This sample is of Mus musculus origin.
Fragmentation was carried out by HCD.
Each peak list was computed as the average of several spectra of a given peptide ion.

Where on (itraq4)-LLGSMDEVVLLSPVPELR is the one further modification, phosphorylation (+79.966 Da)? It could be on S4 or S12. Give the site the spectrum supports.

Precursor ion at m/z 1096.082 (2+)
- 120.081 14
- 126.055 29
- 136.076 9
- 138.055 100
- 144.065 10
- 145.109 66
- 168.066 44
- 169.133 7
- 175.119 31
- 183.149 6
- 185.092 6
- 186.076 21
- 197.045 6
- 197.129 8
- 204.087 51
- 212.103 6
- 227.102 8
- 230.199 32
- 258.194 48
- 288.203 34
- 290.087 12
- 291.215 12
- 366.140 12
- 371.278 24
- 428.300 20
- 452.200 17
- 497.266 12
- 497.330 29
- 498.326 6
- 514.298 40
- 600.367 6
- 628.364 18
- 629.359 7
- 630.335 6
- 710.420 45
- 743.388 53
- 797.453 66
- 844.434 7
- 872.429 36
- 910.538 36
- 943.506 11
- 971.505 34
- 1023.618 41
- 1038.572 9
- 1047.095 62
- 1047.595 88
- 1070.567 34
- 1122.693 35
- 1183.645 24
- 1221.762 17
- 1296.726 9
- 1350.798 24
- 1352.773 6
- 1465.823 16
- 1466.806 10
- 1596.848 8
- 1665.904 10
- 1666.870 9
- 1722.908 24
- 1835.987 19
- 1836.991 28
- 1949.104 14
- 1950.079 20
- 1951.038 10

The assignment to S4 agrees with y7 at 797.453, y8 at 910.538 and y9 at 1023.618, while the assignment to S12 does not. The peptide is (itraq4)-LLGS(ph)MDEVVLLSPVPELR; the site is S4.

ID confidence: secure
Marked peaks: 145.109 is tag ion; 169.133 is int PV-CO; 175.119 is y1; 185.092 is int SP; 197.129 is int PV; 227.102 is int PE; 230.199 is a1; 258.194 is b1; 288.203 is y2; 371.278 is b2; 428.300 is b3; 514.298 is y4; 628.364 is b5-H3PO4; 629.359 is b5-H3PO4+i; 710.420 is y6; 743.388 is b6-H3PO4; 797.453 is y7; 872.429 is b7-H3PO4; 910.538 is y8; 971.505 is b8-H3PO4; 1023.618 is y9; 1047.095 is precursor-H3PO4^2; 1047.595 is precursor-H3PO4^2+i; 1070.567 is b9-H3PO4; 1122.693 is y10; 1183.645 is b10-H3PO4; 1221.762 is y11; 1296.726 is b11-H3PO4; 1350.798 is y12; 1465.823 is y13; 1466.806 is y13+i; 1665.904 is y15-H3PO4; 1722.908 is y16-H3PO4; 1835.987 is y17-H3PO4; 1836.991 is y17-H3PO4+i